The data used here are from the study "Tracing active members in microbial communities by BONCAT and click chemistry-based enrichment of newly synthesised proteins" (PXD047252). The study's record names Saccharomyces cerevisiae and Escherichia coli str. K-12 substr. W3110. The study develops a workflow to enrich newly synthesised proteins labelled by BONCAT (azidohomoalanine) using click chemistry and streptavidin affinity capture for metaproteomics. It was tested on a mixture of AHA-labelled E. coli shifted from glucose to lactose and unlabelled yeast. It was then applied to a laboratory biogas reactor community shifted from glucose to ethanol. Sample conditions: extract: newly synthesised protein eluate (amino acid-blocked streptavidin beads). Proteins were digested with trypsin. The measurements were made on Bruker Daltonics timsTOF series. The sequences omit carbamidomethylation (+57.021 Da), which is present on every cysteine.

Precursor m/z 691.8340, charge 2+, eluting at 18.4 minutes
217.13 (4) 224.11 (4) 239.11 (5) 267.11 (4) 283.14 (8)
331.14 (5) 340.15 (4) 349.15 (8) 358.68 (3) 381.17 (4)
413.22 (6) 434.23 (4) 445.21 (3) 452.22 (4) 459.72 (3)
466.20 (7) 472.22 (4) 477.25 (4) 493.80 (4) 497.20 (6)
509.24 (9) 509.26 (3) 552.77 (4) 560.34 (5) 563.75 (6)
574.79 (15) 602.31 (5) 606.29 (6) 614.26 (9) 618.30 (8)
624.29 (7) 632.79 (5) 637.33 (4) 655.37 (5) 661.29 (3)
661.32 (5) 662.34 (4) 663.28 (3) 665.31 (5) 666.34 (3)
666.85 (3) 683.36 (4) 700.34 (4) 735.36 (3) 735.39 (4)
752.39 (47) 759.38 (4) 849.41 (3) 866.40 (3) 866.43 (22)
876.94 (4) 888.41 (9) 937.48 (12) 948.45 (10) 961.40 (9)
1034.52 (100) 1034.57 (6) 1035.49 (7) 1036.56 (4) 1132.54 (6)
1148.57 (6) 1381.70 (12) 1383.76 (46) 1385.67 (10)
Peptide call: FSNPANPEIHEK (confident)
Calculated mass: 1381.6626 Da
Error: -6.6 ppm
Intensity explained: 52%
Cleavages seen: 7 of 11
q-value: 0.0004
Precursor neutral mass: 1381.653 Da
Specificity: one end was not made by the enzyme
Fragment matches: 413.22 (y3); 752.39 (y6); 866.43 (y7); 937.48 (y8); 1034.52 (y9); 1148.57 (y10); 574.79 (y10++); 618.30 (y11++); 349.15 (b3); 637.33 (y5-H2O); 735.36 (y6-NH3); 849.41 (y7-NH3); 509.26 (y9-NH3++); 331.14 (b3-H2O); 614.26 (b6-NH3); 239.11 (int HE-CO); 267.11 (int HE); 283.14 (int NPA); 509.24 (int EIHE); 606.29 (int PEIHE)